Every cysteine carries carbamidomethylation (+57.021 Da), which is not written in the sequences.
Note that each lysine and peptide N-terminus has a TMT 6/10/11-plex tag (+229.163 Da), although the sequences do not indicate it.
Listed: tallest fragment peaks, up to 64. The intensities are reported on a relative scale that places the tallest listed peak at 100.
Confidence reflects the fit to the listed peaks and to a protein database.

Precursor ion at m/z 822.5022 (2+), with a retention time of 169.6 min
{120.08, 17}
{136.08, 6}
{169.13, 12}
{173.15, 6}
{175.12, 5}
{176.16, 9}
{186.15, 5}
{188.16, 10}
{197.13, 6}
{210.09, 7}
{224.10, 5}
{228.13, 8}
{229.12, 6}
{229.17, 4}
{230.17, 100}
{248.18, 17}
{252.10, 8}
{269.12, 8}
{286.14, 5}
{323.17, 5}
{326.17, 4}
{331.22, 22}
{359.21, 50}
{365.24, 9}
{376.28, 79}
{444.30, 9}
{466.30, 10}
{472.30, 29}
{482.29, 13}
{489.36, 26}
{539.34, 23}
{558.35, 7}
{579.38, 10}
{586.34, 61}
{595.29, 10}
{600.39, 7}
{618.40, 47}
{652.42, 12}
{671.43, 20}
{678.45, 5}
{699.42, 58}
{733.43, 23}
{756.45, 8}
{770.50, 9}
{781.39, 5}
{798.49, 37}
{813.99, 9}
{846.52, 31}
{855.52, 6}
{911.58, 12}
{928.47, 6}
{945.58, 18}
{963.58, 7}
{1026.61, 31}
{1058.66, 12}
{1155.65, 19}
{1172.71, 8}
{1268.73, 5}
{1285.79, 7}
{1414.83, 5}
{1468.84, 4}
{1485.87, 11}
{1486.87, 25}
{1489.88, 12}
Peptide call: ELNLVLDEIK
Posterior probability: 0.99
Lower-ranked matches: none
Modified residues: only the fixed ones
Elemental formula: C69[13C]8H132N14[15N]2O22
Calculated mass: 1642.9911 Da
Error: -0.8 ppm
Share of listed intensity explained: 70%
Protein's organism: Homo sapiens
Observed mass: 1642.990 Da
Residues the ladder does not order: none
Explained peaks: 230.17: whole tag, 376.28: y1, 586.34: b3, 699.42: b4, 359.21: b1, 618.40: y3, 798.49: b5, 846.52: y5, 1026.61: b7, 472.30: b2, 489.36: y2, 733.43: y4, 331.22: a1, 671.43: a4, 1155.65: b8, 945.58: y6, 911.58: b6, 1058.66: y7, 813.99: precursor-NH3++, 444.30: a2, 770.50: a5, 1172.71: y8, 228.13: internal LN, 558.35: a3, 1285.79: y9, 600.39: y3-H2O, 229.12: internal LD, 1268.73: b9

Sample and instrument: Sample species: Homo sapiens. Sample details: material: lung tissue; clinical group: never-smoker lung adenocarcinoma without EGFR or ALK alteration; extract: tryptic peptides, high-pH reversed-phase fraction, global proteome; fraction: 18. Proteins were proteolysed with trypsin. Measured on Q Exactive (HCD).